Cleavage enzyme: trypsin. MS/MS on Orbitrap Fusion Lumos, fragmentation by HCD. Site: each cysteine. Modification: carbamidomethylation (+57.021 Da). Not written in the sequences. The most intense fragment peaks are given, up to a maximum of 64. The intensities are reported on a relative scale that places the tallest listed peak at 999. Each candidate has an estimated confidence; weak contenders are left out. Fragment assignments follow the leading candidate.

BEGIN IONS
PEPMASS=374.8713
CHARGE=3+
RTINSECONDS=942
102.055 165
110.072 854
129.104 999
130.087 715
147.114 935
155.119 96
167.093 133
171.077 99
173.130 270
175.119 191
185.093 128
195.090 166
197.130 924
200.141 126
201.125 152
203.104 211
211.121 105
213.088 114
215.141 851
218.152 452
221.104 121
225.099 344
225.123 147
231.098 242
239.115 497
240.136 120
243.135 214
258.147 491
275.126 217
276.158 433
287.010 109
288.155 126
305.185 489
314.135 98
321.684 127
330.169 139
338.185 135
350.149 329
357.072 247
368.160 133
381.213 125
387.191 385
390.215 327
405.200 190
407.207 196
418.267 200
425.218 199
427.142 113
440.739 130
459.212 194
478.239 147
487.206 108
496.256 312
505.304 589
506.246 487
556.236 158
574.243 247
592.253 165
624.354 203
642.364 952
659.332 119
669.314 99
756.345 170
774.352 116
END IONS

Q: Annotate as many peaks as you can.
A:
- 147.114: y1 +K
- 218.152: y2 +A
- 305.185: y3 +S
- 418.267: y4 +I
- 505.304: y5 +S
- 642.364: y6 +H
- 321.684: y6++
- 390.215: y7++ +H
- 440.739: y8++ +T
- 243.135: b2 +LE
- 129.104: y1-H2O
- 130.087: y1-NH3
- 200.141: y2-H2O
- 201.125: y2-NH3
- 288.155: y3-NH3
- 624.354: y6-H2O
- 381.213: y7-H2O++
- 496.256: y9-H2O++
- 225.123: b2-H2O
- 215.141: a2
- 203.104: internal ET-CO
- 211.121: internal TH-CO
- 213.088: internal ET-H2O
- 221.104: internal TH-H2O
- 225.099: internal HS
- 231.098: internal ET
- 239.115: internal TH
- 275.126: internal HH
- 338.185: internal HSI
- 350.149: internal ETH-H2O
- 368.160: internal ETH
- 425.218: internal HSIS
- 102.055: imm E
- 110.072: imm H

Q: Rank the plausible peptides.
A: LETHHSISAK
Confidence: 99%
Could also be: -

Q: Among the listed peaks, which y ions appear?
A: y1, y2, y3, y4, y5, y6, y7 and y8.